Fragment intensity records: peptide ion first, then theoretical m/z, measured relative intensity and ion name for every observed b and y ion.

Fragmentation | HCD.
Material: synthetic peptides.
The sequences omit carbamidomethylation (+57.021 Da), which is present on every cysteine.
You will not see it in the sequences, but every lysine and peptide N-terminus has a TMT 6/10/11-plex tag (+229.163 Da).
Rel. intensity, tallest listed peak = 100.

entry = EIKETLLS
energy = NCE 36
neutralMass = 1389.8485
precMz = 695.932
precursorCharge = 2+
|m/e|Rel. Int.|annotation|
|---|---|---|
|219.134|2|y2|
|332.218|2|y3|
|359.213|24|b1|
|472.297|12|b2|
|479.802|37|b4++|
|516.829|13|y7++|
|530.326|79|b5++|
|586.868|100|b6++|
|643.410|58|b7++|
|919.566|8|y6|
|958.597|3|b4|
|1032.650|7|y7|
|1059.645|6|b5|
END

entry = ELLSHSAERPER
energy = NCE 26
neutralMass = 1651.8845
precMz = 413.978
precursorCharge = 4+
|m/e|Rel. Int.|annotation|
|---|---|---|
|175.119|10|y1|
|327.834|32|y8+++|
|356.844|26|y9+++|
|359.213|19|b1|
|379.201|14|y6++|
|401.214|8|y3|
|405.240|10|b5++|
|418.233|4|b9+++|
|422.717|100|y7++|
|448.756|4|b6++|
|472.297|56|b2|
|491.247|50|y8++|
|534.763|63|y9++|
|585.381|28|b3|
|647.847|3|y11++|
|672.413|31|b4|
END

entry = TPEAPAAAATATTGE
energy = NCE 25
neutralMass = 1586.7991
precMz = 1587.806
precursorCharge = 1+
|m/e|Rel. Int.|annotation|
|---|---|---|
|331.218|30|b1|
|557.313|53|b3|
|628.350|100|b4|
|796.440|30|b6|
|867.477|53|b7|
|938.514|58|b8|
|960.463|52|y11|
|1009.552|68|b9|
|1031.500|8|y12|
|1110.599|39|b10|
|1181.636|56|b11|
|1257.596|100|y14|
|1282.684|31|b12|
|1383.732|20|b13|
|1440.753|12|b14|
END

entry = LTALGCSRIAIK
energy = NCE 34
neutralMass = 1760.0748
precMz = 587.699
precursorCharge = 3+
|m/e|Rel. Int.|annotation|
|---|---|---|
|343.254|51|b1|
|376.276|92|y1|
|458.811|13|y6++|
|489.360|47|y2|
|515.339|30|b3|
|544.808|70|b8++|
|560.397|68|y3|
|567.337|23|y8++|
|601.350|8|b9++|
|623.879|12|y9++|
|628.423|29|b4|
|636.868|12|b10++|
|659.397|29|y10++|
|673.481|46|y4|
|685.445|21|b5|
|693.410|19|b11++|
|709.921|100|y11++|
|845.475|12|b6|
END

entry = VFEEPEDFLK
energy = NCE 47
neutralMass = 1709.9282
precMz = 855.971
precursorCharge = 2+
|m/e|Rel. Int.|annotation|
|---|---|---|
|329.239|100|b1|
|376.276|52|y1|
|476.307|39|b2|
|489.360|15|y2|
|605.350|37|b3|
|636.428|12|y3|
|734.392|15|b4|
|751.455|5|y4|
|831.445|1|b5|
|960.488|1|b6|
|977.551|5|y6|
|1075.515|5|b7|
END